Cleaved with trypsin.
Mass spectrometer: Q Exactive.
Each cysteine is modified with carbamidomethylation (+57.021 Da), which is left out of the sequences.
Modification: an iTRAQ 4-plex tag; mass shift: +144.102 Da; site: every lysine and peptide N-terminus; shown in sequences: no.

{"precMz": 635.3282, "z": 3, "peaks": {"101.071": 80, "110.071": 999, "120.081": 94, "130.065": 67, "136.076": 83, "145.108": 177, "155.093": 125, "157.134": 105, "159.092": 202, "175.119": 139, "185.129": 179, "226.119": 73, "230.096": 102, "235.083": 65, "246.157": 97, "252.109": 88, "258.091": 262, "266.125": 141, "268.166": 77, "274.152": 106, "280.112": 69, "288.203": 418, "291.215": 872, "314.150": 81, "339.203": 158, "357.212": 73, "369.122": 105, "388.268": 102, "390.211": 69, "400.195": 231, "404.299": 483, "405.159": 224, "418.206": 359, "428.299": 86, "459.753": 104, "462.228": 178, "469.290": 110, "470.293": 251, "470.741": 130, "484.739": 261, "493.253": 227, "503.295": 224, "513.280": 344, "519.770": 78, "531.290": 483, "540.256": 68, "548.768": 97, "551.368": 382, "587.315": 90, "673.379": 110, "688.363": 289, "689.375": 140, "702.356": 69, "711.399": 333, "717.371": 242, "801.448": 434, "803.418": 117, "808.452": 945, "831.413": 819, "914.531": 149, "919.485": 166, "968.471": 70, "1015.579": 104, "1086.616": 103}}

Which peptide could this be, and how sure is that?
EGSIWNHQPCFLK
Posterior probability: 99%

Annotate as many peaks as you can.
m/z 101.071: Q immonium
m/z 110.071: H immonium
m/z 120.081: F immonium
m/z 145.108: tag ion
m/z 159.092: W immonium
m/z 226.119: int(QP)
m/z 230.096: int(PC-CO)
m/z 246.157: a1
m/z 252.109: int(NH)
m/z 258.091: int(PC)
m/z 266.125: int(HQ)
m/z 274.152: b1
m/z 291.215: y1
m/z 390.211: a3
m/z 400.195: b3-H2O
m/z 404.299: y2
m/z 405.159: int(PCF)
m/z 418.206: b3
m/z 484.739: b7++
m/z 503.295: a4
m/z 513.280: b4-H2O
m/z 531.290: b4
m/z 540.256: b8-NH3++
m/z 548.768: b8++
m/z 551.368: y3
m/z 689.375: a5
m/z 711.399: y4
m/z 717.371: b5
m/z 803.418: a6
m/z 808.452: y5
m/z 831.413: b6
m/z 919.485: y6-NH3
m/z 968.471: b7